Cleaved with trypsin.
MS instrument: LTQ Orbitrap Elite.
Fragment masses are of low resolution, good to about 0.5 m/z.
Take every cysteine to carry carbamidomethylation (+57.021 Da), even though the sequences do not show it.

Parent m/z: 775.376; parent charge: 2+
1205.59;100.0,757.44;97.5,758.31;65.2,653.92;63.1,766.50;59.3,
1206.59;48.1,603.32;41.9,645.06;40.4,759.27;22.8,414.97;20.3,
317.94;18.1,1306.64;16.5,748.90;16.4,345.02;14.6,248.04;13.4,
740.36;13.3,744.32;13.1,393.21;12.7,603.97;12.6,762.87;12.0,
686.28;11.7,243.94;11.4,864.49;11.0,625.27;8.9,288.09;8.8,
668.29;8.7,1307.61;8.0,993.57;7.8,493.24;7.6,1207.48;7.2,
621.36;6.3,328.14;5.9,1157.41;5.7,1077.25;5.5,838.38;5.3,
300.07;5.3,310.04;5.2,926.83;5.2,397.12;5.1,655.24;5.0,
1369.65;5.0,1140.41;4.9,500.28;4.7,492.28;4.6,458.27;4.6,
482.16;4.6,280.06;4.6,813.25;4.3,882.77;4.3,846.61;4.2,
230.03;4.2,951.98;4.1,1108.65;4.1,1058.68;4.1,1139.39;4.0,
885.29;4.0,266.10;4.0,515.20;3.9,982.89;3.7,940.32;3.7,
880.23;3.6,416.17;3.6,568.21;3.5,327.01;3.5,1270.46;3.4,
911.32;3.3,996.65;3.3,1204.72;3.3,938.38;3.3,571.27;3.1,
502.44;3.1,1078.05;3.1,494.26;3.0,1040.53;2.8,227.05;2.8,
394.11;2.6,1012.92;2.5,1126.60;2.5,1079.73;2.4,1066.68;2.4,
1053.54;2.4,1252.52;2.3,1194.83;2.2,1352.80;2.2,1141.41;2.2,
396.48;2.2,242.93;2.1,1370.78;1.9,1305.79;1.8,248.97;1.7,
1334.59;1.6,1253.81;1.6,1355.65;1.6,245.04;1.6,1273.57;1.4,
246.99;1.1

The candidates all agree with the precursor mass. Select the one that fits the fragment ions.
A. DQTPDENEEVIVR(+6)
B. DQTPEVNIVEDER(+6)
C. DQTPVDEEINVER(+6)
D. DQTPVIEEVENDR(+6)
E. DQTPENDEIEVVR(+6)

A, peptide DQTPDENEEVIVR(+6). Matched b and y ions per candidate: 18 for A, 13 for B, 10 for C, 9 for D and 12 for E.

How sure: 99%
Labelled peaks: 1205.59 y10, 653.92 y11^2+, 766.50 p-18^2+, 1206.59 y10 13C, 603.32 y10^2+, 1306.64 y11, 345.02 b3, 393.21 y3, 686.28 b6, 243.94 b2, 864.49 y7, 668.29 b6-18, 1307.61 y11 13C, 993.57 y8, 621.36 y5, 328.14 b3-17, 1157.41 b10, 1369.65 b12, 1140.41 b10-17, 492.28 y4, 280.06 y2, 1108.65 y9, 1139.39 b10-18, 327.01 b3-18, 1270.46 b11, 911.32 b8-18, 227.05 b2-17, 394.11 y3 13C, 1252.52 b11-18, 1141.41 b10-17 13C, 1370.78 b12 13C